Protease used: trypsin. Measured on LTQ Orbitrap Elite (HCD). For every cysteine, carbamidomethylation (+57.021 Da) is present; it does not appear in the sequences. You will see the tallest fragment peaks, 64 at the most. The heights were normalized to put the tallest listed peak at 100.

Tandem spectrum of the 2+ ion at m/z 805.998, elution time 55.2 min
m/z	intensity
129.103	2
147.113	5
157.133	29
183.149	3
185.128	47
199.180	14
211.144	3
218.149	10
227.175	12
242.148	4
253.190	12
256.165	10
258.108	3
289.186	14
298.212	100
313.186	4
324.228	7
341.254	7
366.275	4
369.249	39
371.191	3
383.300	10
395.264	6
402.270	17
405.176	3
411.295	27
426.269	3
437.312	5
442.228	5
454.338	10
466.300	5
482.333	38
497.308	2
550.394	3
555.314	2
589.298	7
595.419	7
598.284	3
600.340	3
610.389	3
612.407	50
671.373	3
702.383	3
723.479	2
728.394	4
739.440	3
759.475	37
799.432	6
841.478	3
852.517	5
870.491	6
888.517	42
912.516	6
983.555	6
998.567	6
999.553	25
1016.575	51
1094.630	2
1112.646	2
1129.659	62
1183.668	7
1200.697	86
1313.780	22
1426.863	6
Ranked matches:
* AILIALQEFPILAAK, probability 99%
Theoretical neutral mass: 1609.9807 Da | Intensity explained: 90% | Bonds covered: 12 of 14 | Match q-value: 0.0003 | Neutral mass: 1609.981 Da | Order not fixed by the main ion series: A1-I2, P10-I11
Interpreted peaks:
129.10 → y1-H2O
147.11 → y1
157.13 → a2
183.15 → PI-CO internal
185.13 → b2
199.18 → IL-CO internal
211.14 → PI internal
218.15 → y2
227.18 → IL internal
242.15 → LQ internal
256.17 → LAA internal
258.11 → QE internal
289.19 → y3
298.21 → b3
313.19 → ALQ internal
324.23 → PIL internal
369.25 → ILAA internal
371.19 → LQE internal
383.30 → a4
395.26 → PILA internal
402.27 → y4
405.18 → QEF internal
411.30 → b4
426.27 → IALQ internal
442.23 → ALQE internal
454.34 → a5
466.30 → PILAA internal
482.33 → b5
595.42 → b6
612.41 → y6
723.48 → b7
759.48 → y7
852.52 → b8
888.52 → y8
998.57 → y9-H2O
999.55 → y9-NH3
1016.58 → y9
1129.66 → y10
1183.67 → y11-NH3
1200.70 → y11
1313.78 → y12
1426.86 → y13